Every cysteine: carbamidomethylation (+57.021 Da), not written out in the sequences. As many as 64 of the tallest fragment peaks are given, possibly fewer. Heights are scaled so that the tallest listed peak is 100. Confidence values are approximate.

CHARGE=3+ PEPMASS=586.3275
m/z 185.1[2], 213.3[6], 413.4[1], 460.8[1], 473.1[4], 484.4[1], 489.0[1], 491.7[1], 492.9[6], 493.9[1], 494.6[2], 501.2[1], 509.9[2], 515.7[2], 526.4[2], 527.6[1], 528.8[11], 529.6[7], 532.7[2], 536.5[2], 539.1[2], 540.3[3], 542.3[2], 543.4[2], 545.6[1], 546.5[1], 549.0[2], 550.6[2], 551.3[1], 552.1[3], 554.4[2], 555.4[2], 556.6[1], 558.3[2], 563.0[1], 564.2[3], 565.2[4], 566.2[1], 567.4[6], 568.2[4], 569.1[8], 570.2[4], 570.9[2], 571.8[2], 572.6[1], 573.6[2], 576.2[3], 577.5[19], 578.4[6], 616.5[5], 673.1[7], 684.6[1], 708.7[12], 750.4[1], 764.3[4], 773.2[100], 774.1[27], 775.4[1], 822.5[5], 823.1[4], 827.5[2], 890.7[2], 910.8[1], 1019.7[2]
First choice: LVEALCAEHQINLIK[+6.0201]
Certainty: 99%
Modified residues: a heavy SILAC label on K15 | Elemental formula: C71[13C]6H131N21O23S | Bond coverage: 5 of 14 | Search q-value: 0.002 | Organism: Homo sapiens | Stretches of unproven order: C6-K15
Annotation:
| m/z | ion |
|---|---|
| 616.5 | y10 2+ |
| 673.1 | y11 2+ |
| 708.7 | y12 2+ |
| 773.2 | y13 2+ |
| 822.5 | y14 2+ |
| 213.3 | b2 |
| 526.4 | b5 |

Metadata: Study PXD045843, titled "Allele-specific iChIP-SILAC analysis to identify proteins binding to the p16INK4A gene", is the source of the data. The biological material was derived from Homo sapiens. Experimental condition: strain: HCT116; material: cells; treatment: anti-FLAG immunoprecipitation (iChIP of p16INK4A locus). The peptides come from proteins digested with trypsin. Instrument: LTQ Orbitrap Velos, CID. Fragment tolerance: 0.5 m/z.